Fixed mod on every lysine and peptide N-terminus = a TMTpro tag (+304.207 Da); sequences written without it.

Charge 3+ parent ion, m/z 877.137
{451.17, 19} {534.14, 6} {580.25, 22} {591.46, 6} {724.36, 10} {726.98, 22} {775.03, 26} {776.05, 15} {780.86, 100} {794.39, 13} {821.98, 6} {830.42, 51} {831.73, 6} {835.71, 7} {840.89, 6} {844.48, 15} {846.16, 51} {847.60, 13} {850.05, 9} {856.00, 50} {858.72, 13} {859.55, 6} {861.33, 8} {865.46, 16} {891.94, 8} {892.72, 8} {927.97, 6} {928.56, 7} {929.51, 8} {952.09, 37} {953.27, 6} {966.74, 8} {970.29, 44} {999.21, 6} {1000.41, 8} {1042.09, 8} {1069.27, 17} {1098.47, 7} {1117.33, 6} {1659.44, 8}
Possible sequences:
1. EDLIAPVQYNLVNEM[Oxidation]EK (prob. 99%)
Modifications: oxidation on M15; Monoisotopic mass: 2628.3966 Da; Explained intensity: 73%; Cleavages seen: 11 of 16
Fragment annotation:
m/z 451.17: y1
m/z 580.25: y2
m/z 591.46: y7^2+
m/z 724.36: b10^2+
m/z 726.98: y3
m/z 775.03: b4
m/z 776.05: b4 13C
m/z 780.86: b11^2+
m/z 794.39: y10^2+
m/z 830.42: b12^2+
m/z 846.16: b5
m/z 856.00: y4
m/z 927.97: y13^2+
m/z 952.09: b14^2+
m/z 970.29: y5
m/z 1069.27: y6
m/z 1098.47: y16^2+
m/z 1659.44: b12

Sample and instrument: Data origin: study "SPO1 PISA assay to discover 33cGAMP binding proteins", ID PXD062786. The material is from Bacillus phage SPO1. The sample: material: phage-infected cell lysate; extract: soluble protein after heat treatment (PISA); multiplexed conditions: buffer control, 3′3′-cGAMP 200 µM, 3′3′-cGG 200 µM; heat gradient 48–58 °C. Proteolytic enzyme: trypsin. Instrument = Orbitrap Eclipse; fragmentation = CID. Fragment masses are of low resolution, good to about 0.5 m/z.